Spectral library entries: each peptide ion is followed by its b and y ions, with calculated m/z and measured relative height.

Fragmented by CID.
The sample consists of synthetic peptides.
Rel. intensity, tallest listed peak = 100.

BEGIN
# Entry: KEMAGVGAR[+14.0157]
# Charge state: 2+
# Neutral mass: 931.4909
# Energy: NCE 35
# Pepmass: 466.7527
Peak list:
189.135 6 y1
258.145 7 b2
259.126 1 b5 2+
260.172 1 y2
272.664 2 y6 2+
317.193 22 y3
337.171 1 b7 2+
338.184 3 y7 2+
372.689 7 b8 2+
389.185 11 b3
402.705 4 y8 2+
416.262 11 y4
460.222 23 b4
473.283 29 y5
517.244 3 b5
544.320 34 y6
616.312 10 b6
673.334 2 b7
675.361 90 y7
744.371 5 b8
804.403 100 y8
END

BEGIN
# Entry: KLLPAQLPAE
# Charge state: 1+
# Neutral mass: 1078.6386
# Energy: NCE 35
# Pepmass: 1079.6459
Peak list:
355.270 2 b3
429.234 2 y4
523.360 10 b5
651.419 15 b6
725.383 28 y7
764.503 100 b7
838.467 10 y8
861.556 4 b8
932.593 15 b9
951.551 2 y9
END

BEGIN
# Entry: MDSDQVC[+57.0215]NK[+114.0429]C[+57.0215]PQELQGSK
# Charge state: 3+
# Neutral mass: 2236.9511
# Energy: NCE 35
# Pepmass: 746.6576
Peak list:
247.075 7 b2
291.166 7 y3
331.179 4 y6 2+
334.107 2 b3
419.225 5 y4
443.735 45 y8 2+
449.134 10 b4
523.750 27 y9 2+
532.309 11 y5
577.192 15 b5
596.740 15 b9 2+
644.819 19 y10 2+
661.352 16 y6
676.261 30 b6
676.755 32 b10 2+
701.841 26 y11 2+
725.281 12 b11 2+
781.856 78 y12 2+
789.410 9 y7
831.390 48 y13 2+
836.291 10 b7
853.832 2 b13 2+
886.463 100 y8
895.420 21 y14 2+
910.374 6 b14 2+
950.334 5 b8
952.933 15 y15 2+
974.403 8 b15 2+
996.449 57 y16 2+
1002.914 6 b16 2+
1046.494 35 y9
1053.963 56 y17 2+
1192.472 9 b9
1288.631 3 y10
1352.503 8 b10
END

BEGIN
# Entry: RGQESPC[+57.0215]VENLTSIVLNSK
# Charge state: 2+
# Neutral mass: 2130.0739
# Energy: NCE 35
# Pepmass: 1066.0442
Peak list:
342.188 2 b3
348.188 16 y3
461.272 44 y4
471.231 24 b4
487.798 1 y9 2+
522.232 3 b9 2+
544.819 3 y10 2+
558.263 29 b5
560.340 48 y5
579.254 12 b10 2+
609.340 3 y11 2+
635.796 73 b11 2+
655.316 3 b6
658.875 2 y12 2+
673.424 17 y6
686.320 18 b12 2+
729.836 8 b13 2+
738.890 2 y13 2+
760.456 30 y7
786.378 17 b14 2+
787.416 8 y14 2+
815.346 10 b7
830.932 4 y15 2+
835.912 36 b15 2+
861.504 32 y8
892.454 8 b16 2+
895.454 4 y16 2+
914.415 45 b8
949.475 8 b17 2+
959.483 10 y17 2+
974.588 21 y9
987.994 7 y18 2+
992.991 38 b18 2+
1043.458 99 b9
1088.631 19 y10
1157.500 30 b10
1217.674 19 y11
1270.584 64 b11
1316.742 8 y12
1371.632 48 b12
1458.664 26 b13
1476.773 5 y13
1571.748 86 b14
1573.825 23 y14
1660.857 21 y15
1670.817 100 b15
1783.901 54 b16
1897.944 19 b17
1974.980 3 y18
1984.976 5 b18
END

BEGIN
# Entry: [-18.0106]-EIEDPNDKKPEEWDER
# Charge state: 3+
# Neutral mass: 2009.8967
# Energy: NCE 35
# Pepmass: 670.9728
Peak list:
225.123 2 b2
304.162 46 y2
354.166 2 b3
419.188 1 y3
469.193 3 b4
480.707 12 y7 2+
544.754 4 y8 2+
566.246 1 b5
605.268 5 y4
608.801 18 y9 2+
639.304 2 b11 2+
723.336 3 y11 2+
734.310 6 y5
771.863 29 y12 2+
795.316 3 b7
796.865 1 b13 2+
829.376 4 y13 2+
854.378 100 b14 2+
863.353 2 y6
893.898 1 y14 2+
918.900 2 b15 2+
960.406 14 y7
1051.505 6 b9
END

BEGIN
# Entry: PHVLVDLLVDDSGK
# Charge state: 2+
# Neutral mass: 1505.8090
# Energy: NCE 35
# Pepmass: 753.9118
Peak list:
235.119 59 b2
291.166 9 y3
334.187 18 b3
406.193 13 y4
444.271 2 b8 2+
447.271 21 b4
521.220 21 y5
530.780 1 y10 2+
546.340 32 b5
587.322 2 y11 2+
608.832 2 b11 2+
620.289 27 y6
636.856 1 y12 2+
652.348 3 b12 2+
661.367 23 b6
680.859 10 b13 2+
705.385 51 y13 2+
733.373 23 y7
774.451 15 b7
846.457 33 y8
887.535 28 b8
961.484 71 y9
986.603 23 b9
1060.552 61 y10
1101.630 15 b10
1173.636 100 y11
1216.657 11 b11
1272.705 90 y12
1303.689 2 b12
1360.711 3 b13
1409.763 1 y13
END

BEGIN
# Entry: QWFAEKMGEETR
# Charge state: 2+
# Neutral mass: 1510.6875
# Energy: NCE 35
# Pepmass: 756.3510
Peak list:
276.167 60 y2
405.209 20 y3
591.273 80 y5
599.282 40 y10 2+
692.322 40 y11 2+
722.314 100 y6
850.409 60 y7
979.451 40 y8
1050.488 40 y9
1197.557 60 y10
1236.535 20 b10
END